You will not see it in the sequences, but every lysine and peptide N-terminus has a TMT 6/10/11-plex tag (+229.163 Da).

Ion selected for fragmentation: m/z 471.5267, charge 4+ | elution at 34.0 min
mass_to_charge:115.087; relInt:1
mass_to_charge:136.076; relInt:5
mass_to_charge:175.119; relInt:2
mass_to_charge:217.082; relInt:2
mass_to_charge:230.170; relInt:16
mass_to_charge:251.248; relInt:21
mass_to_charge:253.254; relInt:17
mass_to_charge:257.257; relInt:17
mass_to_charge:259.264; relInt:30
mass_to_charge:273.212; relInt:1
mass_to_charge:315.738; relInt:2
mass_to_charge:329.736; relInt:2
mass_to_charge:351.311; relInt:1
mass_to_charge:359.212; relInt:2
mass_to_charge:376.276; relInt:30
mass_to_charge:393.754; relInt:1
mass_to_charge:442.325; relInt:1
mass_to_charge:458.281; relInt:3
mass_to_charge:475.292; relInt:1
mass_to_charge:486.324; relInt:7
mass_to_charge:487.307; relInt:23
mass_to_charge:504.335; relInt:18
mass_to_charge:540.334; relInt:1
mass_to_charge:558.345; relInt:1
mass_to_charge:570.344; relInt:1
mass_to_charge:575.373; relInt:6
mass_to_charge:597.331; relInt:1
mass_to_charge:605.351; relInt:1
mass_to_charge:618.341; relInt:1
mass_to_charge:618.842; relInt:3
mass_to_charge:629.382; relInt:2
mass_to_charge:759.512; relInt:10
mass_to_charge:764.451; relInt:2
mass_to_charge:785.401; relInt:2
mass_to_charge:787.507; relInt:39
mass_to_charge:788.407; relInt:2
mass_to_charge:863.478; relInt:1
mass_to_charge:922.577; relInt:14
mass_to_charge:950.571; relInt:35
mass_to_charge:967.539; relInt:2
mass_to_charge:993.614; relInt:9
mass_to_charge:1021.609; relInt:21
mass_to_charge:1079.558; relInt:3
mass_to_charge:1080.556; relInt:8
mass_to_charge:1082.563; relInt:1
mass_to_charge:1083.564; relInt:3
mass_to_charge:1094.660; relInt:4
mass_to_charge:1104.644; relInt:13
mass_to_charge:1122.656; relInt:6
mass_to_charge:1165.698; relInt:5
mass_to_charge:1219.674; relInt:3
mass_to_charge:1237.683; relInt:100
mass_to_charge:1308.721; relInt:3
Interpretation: AKEYATDAAQK
Confidence: high
Mods: only the fixed ones | Formula: C75[13C]12H142N17[15N]3O25 | Calculated mass: 1882.0769 Da | Mass error: +0.4 ppm | Matched intensity: 74% | Cleavages seen: 9 of 10 | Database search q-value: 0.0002 | Source protein: Uncharacterized protein (KIW84_040763, A0A9D5AKI1) | Organism: Pisum sativum | Neutral mass: 1882.078 Da | Residues the ladder does not order: A1-K2
Fragment matches:
376.276: y1
504.335: y2
575.373: y3
329.736: b2^2+
787.507: b3
950.571: b4
1021.609: b5
1122.656: b6
1237.683: b7
1308.721: b8
486.324: y2-18
487.307: y2-17
558.345: y3-17
629.382: y4-17
1079.558: y8-17
1104.644: b6-18
1219.674: b7-18
273.212: a1
759.512: a3
922.577: a4
993.614: a5
1094.660: a6
217.082: internal TD
136.076: imm Y
230.170: intact tag

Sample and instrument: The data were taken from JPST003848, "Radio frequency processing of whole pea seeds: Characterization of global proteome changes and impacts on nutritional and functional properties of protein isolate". The material is from Lathyrus oleraceus subsp. oleraceus. Sample details: material: seed protein isolate. Digest: trypsin. The peptides were measured on Q Exactive.